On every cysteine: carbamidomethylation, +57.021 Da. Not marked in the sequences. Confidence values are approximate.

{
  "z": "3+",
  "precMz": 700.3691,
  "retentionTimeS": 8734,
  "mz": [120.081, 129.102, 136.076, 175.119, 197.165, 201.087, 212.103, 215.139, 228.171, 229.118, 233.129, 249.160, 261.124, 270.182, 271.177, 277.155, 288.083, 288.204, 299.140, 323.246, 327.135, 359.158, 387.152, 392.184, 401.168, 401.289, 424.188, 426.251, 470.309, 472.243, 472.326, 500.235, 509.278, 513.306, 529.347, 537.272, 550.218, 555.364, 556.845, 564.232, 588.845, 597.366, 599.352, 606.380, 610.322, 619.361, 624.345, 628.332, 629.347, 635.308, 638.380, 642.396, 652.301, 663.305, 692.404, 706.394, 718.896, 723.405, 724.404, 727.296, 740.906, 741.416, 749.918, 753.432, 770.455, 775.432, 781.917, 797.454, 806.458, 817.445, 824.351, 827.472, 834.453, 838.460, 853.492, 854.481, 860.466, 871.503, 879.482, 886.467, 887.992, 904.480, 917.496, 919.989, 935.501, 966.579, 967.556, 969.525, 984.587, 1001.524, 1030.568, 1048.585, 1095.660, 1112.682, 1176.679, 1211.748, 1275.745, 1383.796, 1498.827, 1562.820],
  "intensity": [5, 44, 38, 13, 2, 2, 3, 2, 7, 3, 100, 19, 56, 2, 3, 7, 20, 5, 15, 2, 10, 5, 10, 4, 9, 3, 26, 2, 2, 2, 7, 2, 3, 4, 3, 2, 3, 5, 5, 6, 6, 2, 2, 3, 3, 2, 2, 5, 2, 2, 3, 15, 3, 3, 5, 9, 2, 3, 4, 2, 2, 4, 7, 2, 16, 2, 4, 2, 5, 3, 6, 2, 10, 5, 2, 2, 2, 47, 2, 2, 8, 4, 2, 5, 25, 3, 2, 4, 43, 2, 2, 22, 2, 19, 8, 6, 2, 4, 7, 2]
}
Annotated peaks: {"175.119": "y1", "288.204": "y2", "401.289": "y3", "472.326": "y4", "619.361": "y5", "706.394": "y6", "834.453": "y7", "935.501": "y8", "1048.585": "y9", "1176.679": "y10", "588.845": "y10 2+", "1275.745": "y11", "638.380": "y11 2+", "724.404": "y13 2+", "1562.820": "y14", "781.917": "y14 2+", "838.460": "y15 2+", "919.989": "y16 2+", "1001.524": "y17 2+", "261.124": "b2", "424.188": "b3", "537.272": "b4", "652.301": "b5", "824.351": "b7", "271.177": "y2-NH3", "555.364": "y5-CH4SO", "642.396": "y6-CH4SO", "770.455": "y7-CH4SO", "871.503": "y8-CH4SO", "917.496": "y8-H2O", "984.587": "y9-CH4SO", "1030.568": "y9-H2O", "1112.682": "y10-CH4SO", "556.845": "y10-CH4SO 2+", "1211.748": "y11-CH4SO", "606.380": "y11-CH4SO 2+", "1383.796": "y13-CH4SO", "692.404": "y13-CH4SO 2+", "1498.827": "y14-CH4SO", "749.918": "y14-CH4SO 2+", "806.458": "y15-CH4SO 2+", "887.992": "y16-CH4SO 2+", "969.525": "y17-CH4SO 2+", "233.129": "a2", "509.278": "a4", "215.139": "int. LT", "228.171": "int. VK", "229.118": "int. ID", "249.160": "int. YI-CO", "277.155": "int. YI", "288.083": "int. DGD", "299.140": "int. YY-CO", "327.135": "int. YY", "387.152": "int. DGDV", "392.184": "int. YID", "401.168": "int. IDGD", "136.076": "immonium Y"}
Candidate: PYYIDGDVKLTQSM(ox)AIIR [0.99]
Modified residues: oxidation on M14
Elemental formula: C94H151N23O29S
Explained intensity: 82%
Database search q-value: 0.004
Species: Schistosoma japonicum
Neutral mass: 2098.085 Da
Termini: one end was not made by the enzyme

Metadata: The sample was prepared from Homo sapiens. Sample details: strain: HEK293T; material: cells; genotype: HA-AKT1 overexpression; time: 48 h post transfection; extract: HA immunoprecipitation, AKT1 gel band. The protein sample was treated with trypsin for digestion. Spectra were recorded on Orbitrap Fusion Lumos using HCD fragmentation.